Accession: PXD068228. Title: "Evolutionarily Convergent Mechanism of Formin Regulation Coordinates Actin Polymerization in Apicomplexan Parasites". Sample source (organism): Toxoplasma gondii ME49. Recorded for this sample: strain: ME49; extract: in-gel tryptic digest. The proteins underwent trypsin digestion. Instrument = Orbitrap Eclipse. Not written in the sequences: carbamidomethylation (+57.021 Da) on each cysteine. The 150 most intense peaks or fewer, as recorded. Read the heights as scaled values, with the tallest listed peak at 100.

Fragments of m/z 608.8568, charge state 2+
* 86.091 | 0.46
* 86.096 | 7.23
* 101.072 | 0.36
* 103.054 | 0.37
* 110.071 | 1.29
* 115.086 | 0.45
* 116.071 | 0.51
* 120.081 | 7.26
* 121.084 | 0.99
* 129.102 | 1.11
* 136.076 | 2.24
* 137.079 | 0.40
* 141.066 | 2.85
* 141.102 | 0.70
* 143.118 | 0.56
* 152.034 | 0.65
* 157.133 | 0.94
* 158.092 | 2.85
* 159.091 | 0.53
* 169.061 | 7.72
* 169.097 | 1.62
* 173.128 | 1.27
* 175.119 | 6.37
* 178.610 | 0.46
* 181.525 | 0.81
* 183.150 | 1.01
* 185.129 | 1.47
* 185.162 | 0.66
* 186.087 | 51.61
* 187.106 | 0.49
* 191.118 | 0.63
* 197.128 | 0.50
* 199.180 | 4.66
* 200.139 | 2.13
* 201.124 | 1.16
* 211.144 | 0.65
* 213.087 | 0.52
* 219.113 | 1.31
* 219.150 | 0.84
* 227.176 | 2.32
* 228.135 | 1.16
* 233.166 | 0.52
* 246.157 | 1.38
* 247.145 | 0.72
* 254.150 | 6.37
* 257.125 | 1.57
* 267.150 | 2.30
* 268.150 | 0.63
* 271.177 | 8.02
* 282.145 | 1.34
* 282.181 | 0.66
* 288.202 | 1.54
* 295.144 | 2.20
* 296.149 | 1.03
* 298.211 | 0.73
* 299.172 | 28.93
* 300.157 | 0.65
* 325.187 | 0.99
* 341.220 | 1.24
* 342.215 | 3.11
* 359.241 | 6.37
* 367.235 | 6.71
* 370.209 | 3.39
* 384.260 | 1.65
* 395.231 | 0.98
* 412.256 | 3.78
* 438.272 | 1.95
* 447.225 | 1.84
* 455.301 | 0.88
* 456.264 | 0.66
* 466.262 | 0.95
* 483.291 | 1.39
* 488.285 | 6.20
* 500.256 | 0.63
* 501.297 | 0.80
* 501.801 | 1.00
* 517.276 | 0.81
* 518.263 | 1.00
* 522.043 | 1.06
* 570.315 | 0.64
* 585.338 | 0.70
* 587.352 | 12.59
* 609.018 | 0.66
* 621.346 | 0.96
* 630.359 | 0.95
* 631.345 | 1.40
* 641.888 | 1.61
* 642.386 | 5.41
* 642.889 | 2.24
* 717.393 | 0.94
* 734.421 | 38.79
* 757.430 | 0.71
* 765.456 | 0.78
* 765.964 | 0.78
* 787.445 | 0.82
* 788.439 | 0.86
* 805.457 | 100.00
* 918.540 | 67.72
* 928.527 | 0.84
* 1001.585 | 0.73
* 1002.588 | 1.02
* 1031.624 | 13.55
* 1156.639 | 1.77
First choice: ANIIAFVEALR 99%
Modified residues: none; Bond coverage: 9 of 10; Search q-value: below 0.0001; Protein's organism: Toxoplasma gondii
Fragment annotation:
y1 175.119
y2 288.202
y3 359.241
y4 488.285
y5 587.352
y6 734.421
y7 805.457
y8 918.540
y9 1031.624
b2 186.087
b3 299.172
b4 412.256
b5 483.291
b6 630.359
y3-NH3 342.215
y6-NH3 717.393
y7-H2O 787.445
b2-NH3 169.061
b3-NH3 282.145
b4-NH3 395.231
b5-NH3 466.262
a2 158.092
a3 271.177
a4 384.260
a5 455.301
int(IA-CO) 157.133
int(IA) 185.129
int(AF-CO) 191.118
int(II-CO) 199.180
int(NI-CO) 200.139
int(AF) 219.113
int(FV-CO) 219.150
int(II) 227.176
int(NI) 228.135
int(FV) 247.145
int(IIA) 298.211
int(VEA) 300.157
int(NII) 341.220
int(AFVE) 447.225
L/I immonium 86.096
F immonium 120.081
F immonium isotope 121.084